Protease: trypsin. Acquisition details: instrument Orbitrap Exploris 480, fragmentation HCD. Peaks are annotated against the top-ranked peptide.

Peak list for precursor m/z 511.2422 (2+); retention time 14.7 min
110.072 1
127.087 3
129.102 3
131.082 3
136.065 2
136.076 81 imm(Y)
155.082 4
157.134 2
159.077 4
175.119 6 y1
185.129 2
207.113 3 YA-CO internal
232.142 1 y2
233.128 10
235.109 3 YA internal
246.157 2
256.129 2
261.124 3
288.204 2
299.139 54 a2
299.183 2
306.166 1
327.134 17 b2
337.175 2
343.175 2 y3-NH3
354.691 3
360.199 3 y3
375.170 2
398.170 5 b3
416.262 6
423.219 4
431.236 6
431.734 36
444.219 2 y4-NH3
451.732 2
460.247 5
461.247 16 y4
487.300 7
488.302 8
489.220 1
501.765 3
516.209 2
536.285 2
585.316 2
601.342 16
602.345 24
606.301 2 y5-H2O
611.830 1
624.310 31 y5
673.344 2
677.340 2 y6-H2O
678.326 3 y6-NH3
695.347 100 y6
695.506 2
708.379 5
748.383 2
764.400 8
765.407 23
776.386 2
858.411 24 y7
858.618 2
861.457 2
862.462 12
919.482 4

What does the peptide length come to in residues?
Peptide length = 8 residues.

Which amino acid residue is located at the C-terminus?
Arginine (R).

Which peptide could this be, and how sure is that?
YYAYTQGR (very high, 99%)
Further peaks fit a co-eluting peptide: TGPYNAQIR [z=2] - b2 159.077, b3 256.129, y2 288.204, y3 416.262, y4 487.300, y5 601.342, y6 764.400, y7 861.457